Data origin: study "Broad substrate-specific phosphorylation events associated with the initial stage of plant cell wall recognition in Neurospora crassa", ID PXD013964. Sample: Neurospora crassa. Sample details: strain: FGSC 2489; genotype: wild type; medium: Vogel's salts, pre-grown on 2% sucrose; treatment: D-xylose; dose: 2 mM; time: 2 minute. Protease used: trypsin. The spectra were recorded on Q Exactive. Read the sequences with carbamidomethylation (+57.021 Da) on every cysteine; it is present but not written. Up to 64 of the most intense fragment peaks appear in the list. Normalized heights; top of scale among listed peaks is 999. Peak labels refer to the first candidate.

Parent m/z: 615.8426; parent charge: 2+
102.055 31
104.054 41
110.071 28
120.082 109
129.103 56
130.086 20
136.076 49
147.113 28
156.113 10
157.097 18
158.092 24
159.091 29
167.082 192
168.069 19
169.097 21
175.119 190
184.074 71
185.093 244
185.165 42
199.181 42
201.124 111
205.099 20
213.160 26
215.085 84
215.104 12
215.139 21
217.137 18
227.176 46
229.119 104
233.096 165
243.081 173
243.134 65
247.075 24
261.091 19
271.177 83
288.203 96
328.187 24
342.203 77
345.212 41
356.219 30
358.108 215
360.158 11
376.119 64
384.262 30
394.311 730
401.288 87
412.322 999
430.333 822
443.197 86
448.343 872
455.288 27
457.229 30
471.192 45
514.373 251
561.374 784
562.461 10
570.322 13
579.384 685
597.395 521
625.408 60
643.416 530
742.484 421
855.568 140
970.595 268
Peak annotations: 175.119: y1 +R | 288.203: y2 +I | 401.288: y3 +I | 514.373: y4 +L | 643.416: y5 +E | 742.484: y6 +V | 855.568: y7 +L | 970.595: y8 +D | 261.091: b2 +EM | 376.119: b3 +D | 158.092: y1-17 | 271.177: y2-17 | 384.262: y3-17 | 625.408: y5-18 | 243.081: b2-18 | 358.108: b3-18 | 471.192: b4-18 | 102.055: a1 | 233.096: a2 | 328.187: internal DLV | 342.203: internal LVE | 356.219: internal ELI | 360.158: internal MDL | 455.288: internal LVEL | 457.229: internal DLVE | 104.054: imm(M)
Top hit: EMDLVELIIR 99%
Chemical formula: C54H95N13O17S; Monoisotopic mass: 1229.6690 Da; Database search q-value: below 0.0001; Residues whose order the peaks leave open: E1-M2